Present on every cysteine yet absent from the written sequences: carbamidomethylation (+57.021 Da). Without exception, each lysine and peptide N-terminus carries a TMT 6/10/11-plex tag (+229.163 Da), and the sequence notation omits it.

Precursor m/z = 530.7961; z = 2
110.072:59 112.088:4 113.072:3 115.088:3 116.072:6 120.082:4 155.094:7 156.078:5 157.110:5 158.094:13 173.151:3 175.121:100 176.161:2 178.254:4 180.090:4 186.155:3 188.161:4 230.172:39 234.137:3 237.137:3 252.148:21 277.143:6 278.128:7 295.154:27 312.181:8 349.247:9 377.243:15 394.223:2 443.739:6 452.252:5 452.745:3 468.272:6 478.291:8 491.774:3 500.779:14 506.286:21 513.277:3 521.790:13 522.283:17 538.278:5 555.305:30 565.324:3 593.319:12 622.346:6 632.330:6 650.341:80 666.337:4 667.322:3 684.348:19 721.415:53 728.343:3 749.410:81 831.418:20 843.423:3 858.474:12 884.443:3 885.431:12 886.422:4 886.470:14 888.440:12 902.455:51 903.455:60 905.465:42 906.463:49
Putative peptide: FESGVHR
Confidence: 0.99
Alternative assignments: none
Chemical formula: C44[13C]4H74N13[15N]O13; Theoretical neutral mass: 1059.5664 Da; Mass error: +10.6 ppm; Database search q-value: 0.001; Species: Desulfitobacterium hafniense; Precursor neutral mass: 1059.578 Da
Peak annotations:
110.072 → Imm-H
112.088 → Imm-R-NH3
120.082 → Imm-F
157.110 → y1-H2O
158.094 → y1-NH3
175.121 → y1
230.172 → tag ion
237.137 → internal VH
295.154 → y2-NH3
312.181 → y2
349.247 → a1
377.243 → b1
394.223 → y3-NH3
443.739 → b6^2
468.272 → y4
478.291 → a2
506.286 → b2
521.790 → precursor-H2O^2
522.283 → precursor-NH3^2
538.278 → y5-NH3
555.305 → y5
565.324 → a3
593.319 → b3
622.346 → a4
632.330 → b4-H2O
650.341 → b4
666.337 → y6-H2O
667.322 → y6-NH3
684.348 → y6
721.415 → a5
749.410 → b5
858.474 → a6
886.470 → b6

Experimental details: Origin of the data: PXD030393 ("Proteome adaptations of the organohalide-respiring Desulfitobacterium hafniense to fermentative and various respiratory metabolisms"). Sample: Desulfitobacterium hafniense DCB-2. Recorded for this sample: strain: DCB-2; material: cells; extract: OFF-Gel peptide fraction; fraction: 10. The protease used was trypsin. Spectra from Orbitrap Fusion Lumos, fragmentation method HCD.